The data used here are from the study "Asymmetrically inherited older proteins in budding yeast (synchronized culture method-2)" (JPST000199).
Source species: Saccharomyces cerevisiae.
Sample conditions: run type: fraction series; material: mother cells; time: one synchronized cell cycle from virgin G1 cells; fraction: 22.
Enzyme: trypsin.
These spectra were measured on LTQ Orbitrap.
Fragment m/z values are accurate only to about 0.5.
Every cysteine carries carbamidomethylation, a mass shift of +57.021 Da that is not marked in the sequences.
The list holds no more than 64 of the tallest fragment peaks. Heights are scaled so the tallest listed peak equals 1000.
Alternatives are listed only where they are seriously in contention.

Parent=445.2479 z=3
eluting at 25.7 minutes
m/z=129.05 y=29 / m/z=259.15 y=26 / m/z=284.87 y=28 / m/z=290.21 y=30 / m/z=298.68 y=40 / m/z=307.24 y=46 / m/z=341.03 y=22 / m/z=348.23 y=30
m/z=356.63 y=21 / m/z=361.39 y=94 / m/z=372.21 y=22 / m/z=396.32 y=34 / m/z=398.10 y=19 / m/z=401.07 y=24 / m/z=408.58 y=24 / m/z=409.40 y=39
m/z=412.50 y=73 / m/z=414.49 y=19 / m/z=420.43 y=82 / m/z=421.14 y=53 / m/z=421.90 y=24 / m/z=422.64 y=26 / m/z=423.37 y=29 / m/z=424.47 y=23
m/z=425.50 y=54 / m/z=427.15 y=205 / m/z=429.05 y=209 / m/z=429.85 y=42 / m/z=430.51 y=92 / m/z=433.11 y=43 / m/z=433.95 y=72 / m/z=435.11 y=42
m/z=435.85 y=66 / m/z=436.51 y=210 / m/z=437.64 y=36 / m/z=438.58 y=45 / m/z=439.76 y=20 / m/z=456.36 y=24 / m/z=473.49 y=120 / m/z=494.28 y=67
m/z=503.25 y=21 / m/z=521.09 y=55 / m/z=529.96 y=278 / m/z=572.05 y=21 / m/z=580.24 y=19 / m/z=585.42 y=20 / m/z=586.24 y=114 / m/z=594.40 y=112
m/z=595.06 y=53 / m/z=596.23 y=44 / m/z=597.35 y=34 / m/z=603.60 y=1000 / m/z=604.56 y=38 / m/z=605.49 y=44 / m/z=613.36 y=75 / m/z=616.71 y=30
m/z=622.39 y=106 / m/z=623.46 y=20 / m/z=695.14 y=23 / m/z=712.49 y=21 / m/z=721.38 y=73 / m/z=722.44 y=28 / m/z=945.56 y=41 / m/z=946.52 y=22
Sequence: KFISHVQAFEK - confident, 99%
Calculated mass: 1332.7190 Da | Precursor error: +2.1 ppm | Explained intensity: 48% | Cleavages seen: 6 of 10 | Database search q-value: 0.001 | Protein: Clustered mitochondria protein 1 (CLU1, Q03690) | Residues: 301-311 | Organism: Saccharomyces cerevisiae | Precursor neutral mass: 1332.722 Da | Residues the ladder does not order: F2-I3, S4-H5, F9-K11
Peak annotations: 603.60 y10^2+ | 529.96 y9^2+ or b9^2+ | 473.49 y8^2+ | 594.40 b10^2+ or y10-H2O^2+ | 622.39 y5 | 361.39 y6^2+ or a3 | 613.36 b5 | 721.38 y6 | 494.28 y4 | 307.24 b5^2+ | 945.56 y8 | 423.37 y3 | 722.44 y6 iso1 | 456.36 b8^2+ | 372.21 b3-NH3 | 946.52 y8 iso1 | 712.49 b6 | 623.46 y5 iso1